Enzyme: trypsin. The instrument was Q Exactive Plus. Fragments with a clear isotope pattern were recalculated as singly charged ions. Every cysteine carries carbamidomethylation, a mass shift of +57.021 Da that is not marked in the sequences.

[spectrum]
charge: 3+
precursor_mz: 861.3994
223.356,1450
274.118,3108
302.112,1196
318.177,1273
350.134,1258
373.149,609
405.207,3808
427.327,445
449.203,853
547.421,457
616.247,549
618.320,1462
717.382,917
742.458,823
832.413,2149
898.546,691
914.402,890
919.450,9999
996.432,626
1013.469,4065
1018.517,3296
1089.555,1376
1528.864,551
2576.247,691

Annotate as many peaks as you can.
274.12: a2 | 302.11: b2 | 318.18: y3 | 350.13: internal YAD | 373.15: b3 | 405.21: y4 | 449.20: internal VYAD | 618.32: y6 | 717.38: y7 | 832.41: y8 | 914.40: b8 | 919.45: y9 | 996.43: b9-17 | 1013.47: b9 | 1018.52: y10 | 1089.56: y11

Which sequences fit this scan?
{"DWANELANVYADMAVSDVNVSGNK": "secure, 99%"}